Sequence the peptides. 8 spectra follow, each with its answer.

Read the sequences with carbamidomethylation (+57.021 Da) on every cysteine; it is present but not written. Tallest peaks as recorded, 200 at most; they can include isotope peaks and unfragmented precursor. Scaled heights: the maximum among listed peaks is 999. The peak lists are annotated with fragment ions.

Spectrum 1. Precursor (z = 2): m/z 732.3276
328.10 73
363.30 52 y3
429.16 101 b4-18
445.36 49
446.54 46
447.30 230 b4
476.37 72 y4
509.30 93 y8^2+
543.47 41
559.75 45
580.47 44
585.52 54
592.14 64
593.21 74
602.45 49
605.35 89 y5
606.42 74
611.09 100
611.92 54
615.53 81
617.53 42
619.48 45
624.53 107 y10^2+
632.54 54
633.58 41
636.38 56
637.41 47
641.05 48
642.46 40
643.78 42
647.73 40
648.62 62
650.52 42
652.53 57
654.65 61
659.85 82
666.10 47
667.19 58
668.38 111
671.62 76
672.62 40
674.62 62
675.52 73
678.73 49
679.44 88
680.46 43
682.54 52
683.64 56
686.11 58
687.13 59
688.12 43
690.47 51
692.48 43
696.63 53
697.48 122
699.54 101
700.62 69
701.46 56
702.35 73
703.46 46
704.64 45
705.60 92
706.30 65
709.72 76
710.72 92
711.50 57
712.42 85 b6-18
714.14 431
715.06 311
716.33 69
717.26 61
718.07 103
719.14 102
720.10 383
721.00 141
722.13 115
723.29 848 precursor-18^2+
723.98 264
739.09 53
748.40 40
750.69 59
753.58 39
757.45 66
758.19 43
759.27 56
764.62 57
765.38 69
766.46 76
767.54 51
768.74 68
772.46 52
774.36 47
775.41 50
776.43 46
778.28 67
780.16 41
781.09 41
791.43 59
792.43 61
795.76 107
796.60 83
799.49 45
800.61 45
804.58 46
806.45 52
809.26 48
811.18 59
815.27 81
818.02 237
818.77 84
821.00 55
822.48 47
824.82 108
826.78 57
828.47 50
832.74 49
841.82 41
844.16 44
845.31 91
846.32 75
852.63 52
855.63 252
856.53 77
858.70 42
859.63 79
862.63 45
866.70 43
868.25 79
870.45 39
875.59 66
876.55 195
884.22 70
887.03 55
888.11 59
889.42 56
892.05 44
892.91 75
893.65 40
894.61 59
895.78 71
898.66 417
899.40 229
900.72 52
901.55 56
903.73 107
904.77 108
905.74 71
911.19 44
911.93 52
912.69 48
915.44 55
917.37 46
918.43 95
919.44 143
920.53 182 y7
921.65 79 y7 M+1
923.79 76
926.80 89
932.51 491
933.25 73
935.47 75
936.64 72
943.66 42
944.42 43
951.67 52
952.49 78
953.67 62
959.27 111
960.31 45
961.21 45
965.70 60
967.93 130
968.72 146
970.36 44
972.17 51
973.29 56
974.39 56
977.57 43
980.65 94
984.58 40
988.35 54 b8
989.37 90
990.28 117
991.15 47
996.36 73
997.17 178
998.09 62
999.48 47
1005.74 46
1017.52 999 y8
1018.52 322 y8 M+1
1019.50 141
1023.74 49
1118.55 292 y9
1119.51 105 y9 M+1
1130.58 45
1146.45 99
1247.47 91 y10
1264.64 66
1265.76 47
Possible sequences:
1) DTETPWEELDTK, 99%
Modified residues: none
Theoretical neutral mass: 1462.6464 Da
Explained intensity: 21%
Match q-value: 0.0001
Order taken from the database: D1-T2, W6-E7, D10-K12

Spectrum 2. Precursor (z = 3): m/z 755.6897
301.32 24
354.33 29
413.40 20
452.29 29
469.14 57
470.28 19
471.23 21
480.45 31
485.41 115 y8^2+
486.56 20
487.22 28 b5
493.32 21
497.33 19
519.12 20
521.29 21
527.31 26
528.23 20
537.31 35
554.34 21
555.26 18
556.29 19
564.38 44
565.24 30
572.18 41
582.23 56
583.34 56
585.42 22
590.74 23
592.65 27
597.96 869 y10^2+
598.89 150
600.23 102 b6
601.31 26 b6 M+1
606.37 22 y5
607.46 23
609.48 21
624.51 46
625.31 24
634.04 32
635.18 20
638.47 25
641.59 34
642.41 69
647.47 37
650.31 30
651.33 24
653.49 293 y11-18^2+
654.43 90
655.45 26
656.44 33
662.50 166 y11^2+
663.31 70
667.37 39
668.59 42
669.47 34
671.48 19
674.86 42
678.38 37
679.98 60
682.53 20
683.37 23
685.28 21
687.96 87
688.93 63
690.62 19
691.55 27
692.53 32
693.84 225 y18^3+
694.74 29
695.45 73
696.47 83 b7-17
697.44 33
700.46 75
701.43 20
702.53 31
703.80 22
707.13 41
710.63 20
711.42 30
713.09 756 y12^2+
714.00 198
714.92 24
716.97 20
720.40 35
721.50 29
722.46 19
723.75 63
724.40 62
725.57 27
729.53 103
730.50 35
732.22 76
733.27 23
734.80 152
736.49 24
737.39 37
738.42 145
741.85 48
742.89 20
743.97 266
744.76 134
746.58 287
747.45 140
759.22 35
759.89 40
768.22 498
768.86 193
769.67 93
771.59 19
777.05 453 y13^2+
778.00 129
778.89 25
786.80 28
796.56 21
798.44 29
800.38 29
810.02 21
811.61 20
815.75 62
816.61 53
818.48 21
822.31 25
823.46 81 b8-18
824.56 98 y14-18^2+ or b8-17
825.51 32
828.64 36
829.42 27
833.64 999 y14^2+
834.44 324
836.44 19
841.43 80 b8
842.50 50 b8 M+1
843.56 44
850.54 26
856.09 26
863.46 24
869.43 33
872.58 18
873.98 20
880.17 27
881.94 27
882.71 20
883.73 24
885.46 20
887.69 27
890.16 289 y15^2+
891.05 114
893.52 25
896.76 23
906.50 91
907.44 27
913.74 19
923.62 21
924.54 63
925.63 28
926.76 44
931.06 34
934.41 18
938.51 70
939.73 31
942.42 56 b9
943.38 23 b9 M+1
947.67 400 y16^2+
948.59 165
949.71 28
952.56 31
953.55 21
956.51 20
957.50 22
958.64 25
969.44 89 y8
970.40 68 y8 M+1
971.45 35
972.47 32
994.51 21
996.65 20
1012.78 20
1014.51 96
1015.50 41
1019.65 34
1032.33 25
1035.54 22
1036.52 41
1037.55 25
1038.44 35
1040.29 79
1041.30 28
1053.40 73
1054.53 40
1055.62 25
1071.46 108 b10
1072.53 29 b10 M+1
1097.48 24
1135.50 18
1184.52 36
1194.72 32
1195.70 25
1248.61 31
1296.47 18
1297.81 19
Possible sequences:
1) ADGQDLLQTEPQPHELCGTR, 90%
Modified residues: only the fixed ones
Theoretical neutral mass: 2264.0492 Da
Explained intensity: 40%
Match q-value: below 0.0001
Order taken from the database: A1-D2, G3-Q4, P11-Q12, P13-E15, L16-R20

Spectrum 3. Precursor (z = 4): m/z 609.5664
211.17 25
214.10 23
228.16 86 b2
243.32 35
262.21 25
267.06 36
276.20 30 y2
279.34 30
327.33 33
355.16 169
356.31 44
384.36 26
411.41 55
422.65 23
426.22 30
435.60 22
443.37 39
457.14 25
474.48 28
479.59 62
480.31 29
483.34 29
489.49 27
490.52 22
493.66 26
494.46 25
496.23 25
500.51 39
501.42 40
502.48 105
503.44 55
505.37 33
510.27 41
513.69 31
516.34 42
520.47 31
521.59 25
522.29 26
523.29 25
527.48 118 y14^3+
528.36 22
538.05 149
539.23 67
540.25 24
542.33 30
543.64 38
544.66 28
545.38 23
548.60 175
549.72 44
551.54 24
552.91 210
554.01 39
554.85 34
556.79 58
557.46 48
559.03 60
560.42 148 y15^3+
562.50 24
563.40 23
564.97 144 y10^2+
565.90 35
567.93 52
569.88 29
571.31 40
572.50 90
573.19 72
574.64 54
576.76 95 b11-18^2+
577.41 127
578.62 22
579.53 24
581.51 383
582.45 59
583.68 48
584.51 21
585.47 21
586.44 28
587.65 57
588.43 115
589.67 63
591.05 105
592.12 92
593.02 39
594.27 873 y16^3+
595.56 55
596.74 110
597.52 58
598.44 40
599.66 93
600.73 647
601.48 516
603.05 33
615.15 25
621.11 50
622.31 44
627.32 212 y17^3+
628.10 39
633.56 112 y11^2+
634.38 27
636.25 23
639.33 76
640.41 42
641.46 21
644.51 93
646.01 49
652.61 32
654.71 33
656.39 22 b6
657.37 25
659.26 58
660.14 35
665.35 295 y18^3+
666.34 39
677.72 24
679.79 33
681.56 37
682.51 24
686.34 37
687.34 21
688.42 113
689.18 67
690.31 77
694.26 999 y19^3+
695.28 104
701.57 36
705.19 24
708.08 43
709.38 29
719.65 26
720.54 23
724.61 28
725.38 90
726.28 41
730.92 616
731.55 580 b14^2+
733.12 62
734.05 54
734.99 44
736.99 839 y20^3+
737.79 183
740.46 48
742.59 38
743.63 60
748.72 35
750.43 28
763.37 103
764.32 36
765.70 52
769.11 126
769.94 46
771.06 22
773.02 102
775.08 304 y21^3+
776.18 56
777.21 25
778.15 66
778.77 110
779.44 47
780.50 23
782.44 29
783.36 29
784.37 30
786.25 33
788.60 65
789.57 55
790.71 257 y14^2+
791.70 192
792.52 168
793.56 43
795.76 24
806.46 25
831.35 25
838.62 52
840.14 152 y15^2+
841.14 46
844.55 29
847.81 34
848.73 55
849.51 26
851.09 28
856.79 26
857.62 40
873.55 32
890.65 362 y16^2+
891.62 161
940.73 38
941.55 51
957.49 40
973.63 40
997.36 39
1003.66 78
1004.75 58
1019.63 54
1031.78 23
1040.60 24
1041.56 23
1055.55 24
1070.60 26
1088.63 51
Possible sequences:
1) INQSNVTVNSLHPGVVHSEFTR, 99%
Modified residues: none
Theoretical neutral mass: 2434.2353 Da
Explained intensity: 34%
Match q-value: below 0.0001
Order taken from the database: N9-L11, P13-G14, V15-F20, T21-R22

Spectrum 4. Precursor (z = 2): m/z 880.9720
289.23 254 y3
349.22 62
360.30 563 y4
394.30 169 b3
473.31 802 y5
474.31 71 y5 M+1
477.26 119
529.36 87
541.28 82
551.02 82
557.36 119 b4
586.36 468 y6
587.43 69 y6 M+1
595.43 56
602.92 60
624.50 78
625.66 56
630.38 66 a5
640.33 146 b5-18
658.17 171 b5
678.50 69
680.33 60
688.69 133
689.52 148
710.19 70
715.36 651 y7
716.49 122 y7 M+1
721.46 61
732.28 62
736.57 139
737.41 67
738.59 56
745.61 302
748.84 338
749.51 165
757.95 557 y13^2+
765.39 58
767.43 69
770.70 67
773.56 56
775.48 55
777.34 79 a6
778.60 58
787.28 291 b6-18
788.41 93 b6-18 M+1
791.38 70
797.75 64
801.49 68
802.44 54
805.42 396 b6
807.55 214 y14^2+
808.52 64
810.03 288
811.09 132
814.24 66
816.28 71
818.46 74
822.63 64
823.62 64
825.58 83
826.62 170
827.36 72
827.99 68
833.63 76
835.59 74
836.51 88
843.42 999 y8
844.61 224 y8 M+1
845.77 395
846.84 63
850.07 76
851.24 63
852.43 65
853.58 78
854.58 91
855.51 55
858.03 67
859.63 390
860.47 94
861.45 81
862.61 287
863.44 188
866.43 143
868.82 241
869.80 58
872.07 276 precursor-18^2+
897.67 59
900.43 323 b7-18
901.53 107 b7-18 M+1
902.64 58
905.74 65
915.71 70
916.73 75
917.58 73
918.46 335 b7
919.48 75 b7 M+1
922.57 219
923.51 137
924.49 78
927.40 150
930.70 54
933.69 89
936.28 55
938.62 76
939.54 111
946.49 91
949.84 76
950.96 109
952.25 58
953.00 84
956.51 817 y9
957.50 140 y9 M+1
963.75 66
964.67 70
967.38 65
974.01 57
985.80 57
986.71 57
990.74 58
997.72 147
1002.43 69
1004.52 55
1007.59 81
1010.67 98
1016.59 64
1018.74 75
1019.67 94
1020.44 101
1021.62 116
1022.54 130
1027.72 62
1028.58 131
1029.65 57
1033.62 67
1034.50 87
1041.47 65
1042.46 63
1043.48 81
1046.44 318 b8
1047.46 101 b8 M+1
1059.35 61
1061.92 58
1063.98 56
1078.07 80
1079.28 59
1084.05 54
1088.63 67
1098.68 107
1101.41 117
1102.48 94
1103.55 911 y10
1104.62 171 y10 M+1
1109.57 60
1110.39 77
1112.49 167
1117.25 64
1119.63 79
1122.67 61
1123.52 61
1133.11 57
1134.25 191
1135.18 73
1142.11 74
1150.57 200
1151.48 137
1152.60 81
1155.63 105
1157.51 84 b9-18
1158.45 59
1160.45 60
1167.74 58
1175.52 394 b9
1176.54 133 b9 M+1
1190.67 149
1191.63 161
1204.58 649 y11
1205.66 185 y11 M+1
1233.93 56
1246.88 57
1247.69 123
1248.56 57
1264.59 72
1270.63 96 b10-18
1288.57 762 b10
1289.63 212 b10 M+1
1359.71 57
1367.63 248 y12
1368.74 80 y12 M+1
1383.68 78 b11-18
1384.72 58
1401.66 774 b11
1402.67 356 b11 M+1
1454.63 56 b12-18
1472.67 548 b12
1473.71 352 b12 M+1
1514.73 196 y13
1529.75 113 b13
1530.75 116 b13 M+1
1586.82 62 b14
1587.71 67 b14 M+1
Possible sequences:
1) FVFYTFLQEIIAGGR, 99%
Modified residues: none
Theoretical neutral mass: 1759.9297 Da
Explained intensity: 53%
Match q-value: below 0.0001
Order taken from the database: none

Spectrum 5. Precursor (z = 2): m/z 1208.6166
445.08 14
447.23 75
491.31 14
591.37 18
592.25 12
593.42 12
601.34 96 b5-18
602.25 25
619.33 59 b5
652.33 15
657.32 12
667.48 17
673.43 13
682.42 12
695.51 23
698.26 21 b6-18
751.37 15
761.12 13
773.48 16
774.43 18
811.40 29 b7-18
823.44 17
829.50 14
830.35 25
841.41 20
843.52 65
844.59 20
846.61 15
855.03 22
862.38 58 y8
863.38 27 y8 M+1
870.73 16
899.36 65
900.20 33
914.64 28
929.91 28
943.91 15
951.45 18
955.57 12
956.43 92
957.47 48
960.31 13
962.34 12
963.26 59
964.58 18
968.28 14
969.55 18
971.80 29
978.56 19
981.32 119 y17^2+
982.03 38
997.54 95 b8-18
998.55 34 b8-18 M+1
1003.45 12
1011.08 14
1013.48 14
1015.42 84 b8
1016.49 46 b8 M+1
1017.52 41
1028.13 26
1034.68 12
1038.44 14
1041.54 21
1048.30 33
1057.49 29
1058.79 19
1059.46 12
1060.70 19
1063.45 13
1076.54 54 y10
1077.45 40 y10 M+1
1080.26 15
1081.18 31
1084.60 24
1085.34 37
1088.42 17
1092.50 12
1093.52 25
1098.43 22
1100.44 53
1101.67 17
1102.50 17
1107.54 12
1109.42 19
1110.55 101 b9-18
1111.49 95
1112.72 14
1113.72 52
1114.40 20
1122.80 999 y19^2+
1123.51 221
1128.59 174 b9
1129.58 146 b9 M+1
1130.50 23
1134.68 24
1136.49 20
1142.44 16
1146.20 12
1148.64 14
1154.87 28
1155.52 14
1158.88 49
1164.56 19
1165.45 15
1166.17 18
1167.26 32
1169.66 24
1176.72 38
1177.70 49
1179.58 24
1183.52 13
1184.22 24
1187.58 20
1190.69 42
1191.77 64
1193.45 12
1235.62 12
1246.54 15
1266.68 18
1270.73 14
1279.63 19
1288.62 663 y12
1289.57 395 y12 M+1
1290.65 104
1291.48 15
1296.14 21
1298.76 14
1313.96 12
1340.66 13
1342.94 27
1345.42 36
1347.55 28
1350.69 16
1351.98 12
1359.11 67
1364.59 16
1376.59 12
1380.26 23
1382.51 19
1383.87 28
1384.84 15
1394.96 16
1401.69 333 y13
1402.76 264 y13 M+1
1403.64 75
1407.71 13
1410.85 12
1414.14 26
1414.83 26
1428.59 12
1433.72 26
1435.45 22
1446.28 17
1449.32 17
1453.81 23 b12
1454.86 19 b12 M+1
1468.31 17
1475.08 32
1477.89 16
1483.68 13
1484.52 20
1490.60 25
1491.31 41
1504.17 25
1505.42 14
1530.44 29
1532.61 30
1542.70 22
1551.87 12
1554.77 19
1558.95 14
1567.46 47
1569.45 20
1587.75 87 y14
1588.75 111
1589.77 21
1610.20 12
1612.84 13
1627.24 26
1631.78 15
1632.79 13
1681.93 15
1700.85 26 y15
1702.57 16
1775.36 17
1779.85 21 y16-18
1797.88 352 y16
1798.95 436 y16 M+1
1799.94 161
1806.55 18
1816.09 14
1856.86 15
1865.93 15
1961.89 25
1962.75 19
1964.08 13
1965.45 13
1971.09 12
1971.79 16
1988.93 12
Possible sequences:
1) TAPWYPLWLPDLTGNQDSLTK, 99%
Modified residues: none
Theoretical neutral mass: 2415.2111 Da
Explained intensity: 52%
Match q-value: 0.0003
Order taken from the database: T1-A2, P3-W4, P10-D11, G14-K21

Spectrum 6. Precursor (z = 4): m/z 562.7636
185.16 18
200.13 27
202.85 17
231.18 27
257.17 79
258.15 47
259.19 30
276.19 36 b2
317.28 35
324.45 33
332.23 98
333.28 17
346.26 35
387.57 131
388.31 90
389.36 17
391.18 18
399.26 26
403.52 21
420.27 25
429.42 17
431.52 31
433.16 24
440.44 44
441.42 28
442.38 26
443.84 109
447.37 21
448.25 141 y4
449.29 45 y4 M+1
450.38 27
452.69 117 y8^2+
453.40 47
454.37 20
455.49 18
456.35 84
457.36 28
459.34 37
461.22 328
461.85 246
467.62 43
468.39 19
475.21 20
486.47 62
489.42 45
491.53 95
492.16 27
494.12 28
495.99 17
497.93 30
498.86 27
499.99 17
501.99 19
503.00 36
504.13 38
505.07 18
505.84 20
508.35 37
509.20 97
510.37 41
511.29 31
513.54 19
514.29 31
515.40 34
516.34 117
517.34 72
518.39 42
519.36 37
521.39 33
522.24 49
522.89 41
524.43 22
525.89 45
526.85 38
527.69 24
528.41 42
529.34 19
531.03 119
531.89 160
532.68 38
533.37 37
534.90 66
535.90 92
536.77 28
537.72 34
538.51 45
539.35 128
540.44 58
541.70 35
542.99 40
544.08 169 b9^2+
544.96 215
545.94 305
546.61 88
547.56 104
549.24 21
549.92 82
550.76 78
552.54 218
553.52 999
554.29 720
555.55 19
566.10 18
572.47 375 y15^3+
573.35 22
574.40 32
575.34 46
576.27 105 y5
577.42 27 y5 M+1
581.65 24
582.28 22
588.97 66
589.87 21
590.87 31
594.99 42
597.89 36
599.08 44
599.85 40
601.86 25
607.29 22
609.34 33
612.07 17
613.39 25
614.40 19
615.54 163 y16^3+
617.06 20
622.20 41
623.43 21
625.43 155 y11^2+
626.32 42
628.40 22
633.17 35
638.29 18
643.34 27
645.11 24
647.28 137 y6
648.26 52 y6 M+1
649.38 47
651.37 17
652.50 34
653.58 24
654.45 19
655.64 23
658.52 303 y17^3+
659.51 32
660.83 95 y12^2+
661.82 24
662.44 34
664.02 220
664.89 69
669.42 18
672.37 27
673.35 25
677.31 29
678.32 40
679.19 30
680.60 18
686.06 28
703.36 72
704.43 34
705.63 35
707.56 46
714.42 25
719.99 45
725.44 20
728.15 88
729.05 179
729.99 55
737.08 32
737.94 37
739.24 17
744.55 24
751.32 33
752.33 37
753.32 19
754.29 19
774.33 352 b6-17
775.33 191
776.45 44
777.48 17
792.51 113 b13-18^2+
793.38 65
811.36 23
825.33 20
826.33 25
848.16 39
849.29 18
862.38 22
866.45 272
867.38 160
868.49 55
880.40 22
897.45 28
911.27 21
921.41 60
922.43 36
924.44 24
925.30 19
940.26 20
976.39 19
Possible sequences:
1) QFEETRHASEEEKAQMAAR, 99%
Modified residues: none
Theoretical neutral mass: 2247.0338 Da
Explained intensity: 18%
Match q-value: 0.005
Order taken from the database: Q1-F2, T5-H7, E12-K13, M16-R19

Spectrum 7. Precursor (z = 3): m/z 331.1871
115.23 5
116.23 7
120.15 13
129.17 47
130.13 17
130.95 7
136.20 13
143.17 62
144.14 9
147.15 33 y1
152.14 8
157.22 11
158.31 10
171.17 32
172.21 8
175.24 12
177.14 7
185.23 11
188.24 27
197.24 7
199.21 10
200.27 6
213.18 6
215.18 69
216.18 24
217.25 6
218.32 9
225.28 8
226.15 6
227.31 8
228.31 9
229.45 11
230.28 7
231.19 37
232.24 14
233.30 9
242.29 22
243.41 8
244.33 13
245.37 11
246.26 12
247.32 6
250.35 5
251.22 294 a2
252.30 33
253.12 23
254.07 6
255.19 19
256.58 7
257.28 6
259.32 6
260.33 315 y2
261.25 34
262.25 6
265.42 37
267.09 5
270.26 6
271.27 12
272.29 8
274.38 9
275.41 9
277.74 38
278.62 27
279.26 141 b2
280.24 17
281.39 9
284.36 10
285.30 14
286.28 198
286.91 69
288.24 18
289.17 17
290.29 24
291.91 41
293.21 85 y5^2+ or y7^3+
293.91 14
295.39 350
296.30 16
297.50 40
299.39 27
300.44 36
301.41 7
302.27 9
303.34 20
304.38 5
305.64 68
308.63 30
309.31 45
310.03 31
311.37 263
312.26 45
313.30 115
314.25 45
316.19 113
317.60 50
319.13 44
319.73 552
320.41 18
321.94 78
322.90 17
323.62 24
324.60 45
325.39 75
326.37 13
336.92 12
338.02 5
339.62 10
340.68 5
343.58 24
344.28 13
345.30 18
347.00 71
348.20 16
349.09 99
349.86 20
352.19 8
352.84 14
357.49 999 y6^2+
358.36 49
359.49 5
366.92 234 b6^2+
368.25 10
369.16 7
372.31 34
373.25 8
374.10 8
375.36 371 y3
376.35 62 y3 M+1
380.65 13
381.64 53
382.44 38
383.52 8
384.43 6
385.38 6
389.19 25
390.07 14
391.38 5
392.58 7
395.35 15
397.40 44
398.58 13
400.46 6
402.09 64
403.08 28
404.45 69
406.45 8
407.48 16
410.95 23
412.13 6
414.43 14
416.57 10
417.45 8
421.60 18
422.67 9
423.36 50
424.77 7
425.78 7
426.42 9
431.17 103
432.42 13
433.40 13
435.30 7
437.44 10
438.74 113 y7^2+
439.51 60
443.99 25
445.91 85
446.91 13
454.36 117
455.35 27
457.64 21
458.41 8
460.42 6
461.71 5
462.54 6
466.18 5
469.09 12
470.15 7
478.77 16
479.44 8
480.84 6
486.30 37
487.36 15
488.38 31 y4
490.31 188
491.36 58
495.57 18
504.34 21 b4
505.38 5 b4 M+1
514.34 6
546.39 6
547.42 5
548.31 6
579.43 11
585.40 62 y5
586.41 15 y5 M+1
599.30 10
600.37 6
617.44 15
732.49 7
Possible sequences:
1) DYKPLDLK, 99%
Modified residues: none
Theoretical neutral mass: 990.5386 Da
Explained intensity: 33%
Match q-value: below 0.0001
Order taken from the database: none

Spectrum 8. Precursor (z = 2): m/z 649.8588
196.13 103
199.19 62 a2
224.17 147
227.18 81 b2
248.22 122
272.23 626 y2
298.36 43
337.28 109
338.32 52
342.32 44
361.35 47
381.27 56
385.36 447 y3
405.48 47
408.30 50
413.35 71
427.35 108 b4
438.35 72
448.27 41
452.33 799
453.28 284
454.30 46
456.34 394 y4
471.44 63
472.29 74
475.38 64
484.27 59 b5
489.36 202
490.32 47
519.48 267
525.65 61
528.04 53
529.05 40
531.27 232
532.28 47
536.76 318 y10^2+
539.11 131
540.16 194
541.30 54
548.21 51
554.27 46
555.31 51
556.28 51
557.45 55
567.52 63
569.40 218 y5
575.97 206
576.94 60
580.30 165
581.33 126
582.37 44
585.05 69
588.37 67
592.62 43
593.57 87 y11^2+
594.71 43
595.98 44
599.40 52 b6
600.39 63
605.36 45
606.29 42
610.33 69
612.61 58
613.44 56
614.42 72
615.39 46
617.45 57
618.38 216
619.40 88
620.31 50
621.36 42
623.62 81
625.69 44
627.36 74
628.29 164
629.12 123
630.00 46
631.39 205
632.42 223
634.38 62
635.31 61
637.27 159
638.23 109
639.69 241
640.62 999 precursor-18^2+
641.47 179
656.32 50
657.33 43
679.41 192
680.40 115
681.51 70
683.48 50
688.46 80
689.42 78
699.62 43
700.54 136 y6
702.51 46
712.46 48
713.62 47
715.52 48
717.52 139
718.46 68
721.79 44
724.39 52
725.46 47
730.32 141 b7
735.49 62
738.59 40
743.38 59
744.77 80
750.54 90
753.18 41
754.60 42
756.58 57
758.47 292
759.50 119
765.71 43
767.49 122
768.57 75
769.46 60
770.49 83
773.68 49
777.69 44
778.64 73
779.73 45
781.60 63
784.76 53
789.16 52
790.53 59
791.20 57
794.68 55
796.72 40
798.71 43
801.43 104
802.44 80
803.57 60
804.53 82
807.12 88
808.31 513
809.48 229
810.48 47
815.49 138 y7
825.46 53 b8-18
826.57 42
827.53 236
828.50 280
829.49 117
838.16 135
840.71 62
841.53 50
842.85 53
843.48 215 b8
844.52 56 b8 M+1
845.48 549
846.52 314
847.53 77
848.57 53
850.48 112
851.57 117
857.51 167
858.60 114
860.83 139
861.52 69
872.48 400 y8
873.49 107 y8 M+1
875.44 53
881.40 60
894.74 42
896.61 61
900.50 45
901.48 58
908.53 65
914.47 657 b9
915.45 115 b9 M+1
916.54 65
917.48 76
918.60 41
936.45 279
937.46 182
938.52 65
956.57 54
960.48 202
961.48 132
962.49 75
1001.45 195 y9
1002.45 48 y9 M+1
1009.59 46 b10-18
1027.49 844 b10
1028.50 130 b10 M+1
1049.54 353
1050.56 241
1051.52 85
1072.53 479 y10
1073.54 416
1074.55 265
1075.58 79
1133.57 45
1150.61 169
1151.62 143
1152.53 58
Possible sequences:
1) LLAEGDMIAIPR, 99%
Modified residues: none
Theoretical neutral mass: 1297.7064 Da
Explained intensity: 29%
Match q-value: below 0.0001
Order taken from the database: P11-R12

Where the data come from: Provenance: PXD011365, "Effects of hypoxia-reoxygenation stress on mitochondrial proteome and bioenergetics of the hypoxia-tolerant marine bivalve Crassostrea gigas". The specimen is from Magallana gigas. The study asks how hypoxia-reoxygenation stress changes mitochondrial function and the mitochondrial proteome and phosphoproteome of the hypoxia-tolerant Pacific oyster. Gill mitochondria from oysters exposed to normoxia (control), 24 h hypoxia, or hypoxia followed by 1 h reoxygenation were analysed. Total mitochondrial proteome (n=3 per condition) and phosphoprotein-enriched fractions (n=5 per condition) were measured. Cleavage enzyme: trypsin. Fragment tolerance: 0.5 m/z.